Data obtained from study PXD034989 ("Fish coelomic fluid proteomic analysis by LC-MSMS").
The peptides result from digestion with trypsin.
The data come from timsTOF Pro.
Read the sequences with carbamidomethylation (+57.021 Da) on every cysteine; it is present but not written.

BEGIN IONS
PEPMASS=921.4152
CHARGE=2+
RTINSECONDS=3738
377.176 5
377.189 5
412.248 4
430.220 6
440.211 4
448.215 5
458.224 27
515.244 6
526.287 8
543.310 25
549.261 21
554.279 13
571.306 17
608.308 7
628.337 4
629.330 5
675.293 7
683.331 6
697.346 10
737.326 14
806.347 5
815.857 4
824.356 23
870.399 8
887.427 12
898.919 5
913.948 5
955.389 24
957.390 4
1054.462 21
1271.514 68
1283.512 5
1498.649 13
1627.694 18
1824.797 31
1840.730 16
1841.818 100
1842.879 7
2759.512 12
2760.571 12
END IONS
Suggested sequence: ITENIGCVMSGMTADSR 99%
Mods: only the fixed ones | Chemical formula: C72H124N22O28S3 | Cleavages seen: 12 of 16 | Order not shown by the fragments: I1-T2, G11-M12, D15-R17
Peak assignments: 377.176 -> y3 +DSR, 448.215 -> y4 +A, 549.261 -> y5 +T, 737.326 -> y7 +GM, 824.356 -> y8 +S, 955.389 -> y9 +M, 1054.462 -> y10 +V, 1271.514 -> y12 +GC, 1498.649 -> y14 +NI, 1627.694 -> y15 +E, 458.224 -> b4, 571.306 -> b5 +I, 628.337 -> b6 +G, 887.427 -> b8 +CV, 806.347 -> y8-H2O, 440.211 -> b4-H2O, 554.279 -> b5-NH3, 870.399 -> b8-NH3, 543.310 -> a5, 1841.818 -> p